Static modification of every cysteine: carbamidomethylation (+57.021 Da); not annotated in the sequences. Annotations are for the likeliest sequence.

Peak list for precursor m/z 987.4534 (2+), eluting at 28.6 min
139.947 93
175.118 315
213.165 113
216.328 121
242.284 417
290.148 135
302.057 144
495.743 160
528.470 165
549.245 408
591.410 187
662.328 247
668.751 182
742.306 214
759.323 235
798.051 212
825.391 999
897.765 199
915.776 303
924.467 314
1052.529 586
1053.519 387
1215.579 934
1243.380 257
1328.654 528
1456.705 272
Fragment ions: 175.118 -> y1 +R; 290.148 -> y2 +D; 549.245 -> y4 +CV; 662.328 -> y5 +L; 825.391 -> y6 +Y; 924.467 -> y7 +V; 1052.529 -> y8 +Q; 1215.579 -> y9 +Y; 1328.654 -> y10 +L; 1456.705 -> y11 +Q; 759.323 -> b8; 742.306 -> b8-NH3
Suggested sequence: DGSGNSQLYQVYLCVDR
Confidence: secure
Mods: only the fixed ones
Mass error: -1.3 ppm
Matched intensity: 64%
Backbone bonds with an ion: 10 of 16
Precursor neutral mass: 1972.892 Da
Stretches of unproven order: D1-S6, C14-V15

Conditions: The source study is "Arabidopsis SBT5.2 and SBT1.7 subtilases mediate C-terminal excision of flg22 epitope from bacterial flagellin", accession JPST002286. The study sought Arabidopsis apoplastic proteases that cleave bacterial flagellin at the C-terminus of the flg22 epitope. Proteins secreted into submerged culture medium were separated by native two-dimensional electrophoresis, active gel pieces were found with a fluorescence-quenching substrate and identified by in-gel digestion proteomics. Flagellin digests made with medium from wild-type and subtilase mutant plants were compared, and the leaf apoplast proteome was compared with the submerged culture medium proteome. Proteins were cut into peptides with trypsin. Fragment spectra were generated by HCD and measured on Q Exactive.